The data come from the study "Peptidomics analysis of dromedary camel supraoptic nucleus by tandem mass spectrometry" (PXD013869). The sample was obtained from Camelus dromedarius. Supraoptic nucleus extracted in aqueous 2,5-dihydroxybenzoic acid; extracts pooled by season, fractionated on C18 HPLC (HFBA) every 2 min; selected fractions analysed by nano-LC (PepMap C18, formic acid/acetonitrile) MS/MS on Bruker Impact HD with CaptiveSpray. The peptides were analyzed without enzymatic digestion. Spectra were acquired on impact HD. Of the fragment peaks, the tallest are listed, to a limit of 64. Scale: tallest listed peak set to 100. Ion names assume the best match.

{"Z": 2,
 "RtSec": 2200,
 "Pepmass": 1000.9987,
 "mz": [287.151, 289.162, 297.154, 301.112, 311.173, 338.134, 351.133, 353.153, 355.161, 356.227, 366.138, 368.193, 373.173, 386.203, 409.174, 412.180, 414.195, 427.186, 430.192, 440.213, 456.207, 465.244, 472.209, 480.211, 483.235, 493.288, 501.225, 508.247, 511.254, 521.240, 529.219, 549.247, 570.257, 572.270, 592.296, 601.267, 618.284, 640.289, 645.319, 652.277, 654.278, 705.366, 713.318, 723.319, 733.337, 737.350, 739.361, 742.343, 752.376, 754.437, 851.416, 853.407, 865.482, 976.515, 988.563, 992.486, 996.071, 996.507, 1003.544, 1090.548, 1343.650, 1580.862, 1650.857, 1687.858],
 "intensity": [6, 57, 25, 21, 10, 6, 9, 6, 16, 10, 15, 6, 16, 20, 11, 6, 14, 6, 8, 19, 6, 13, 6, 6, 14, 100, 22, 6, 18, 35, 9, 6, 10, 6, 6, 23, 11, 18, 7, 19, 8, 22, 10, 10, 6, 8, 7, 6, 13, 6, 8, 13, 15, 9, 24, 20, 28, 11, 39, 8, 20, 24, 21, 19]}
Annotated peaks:
ion	m/z
y3 +MNS	351.13
y5 +GI	521.24
y6 +M	652.28
y7 +A	723.32
y8 +K	851.42
b3 +KQV	356.23
b4 +H	493.29
b6 +PD	705.37
b9 +TGI	976.52
b16	1650.86
precursor-NH3 2+	992.49
First choice: KQVHPDTGISSKAMGIMNS
ID confidence: confident, 99%
Modifications: none | Molecular formula: C83H141N25O28S2 | Precursor mass error: +0.5 ppm | Backbone bonds with an ion: 9 of 18 | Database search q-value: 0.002 | Neutral mass: 1999.983 Da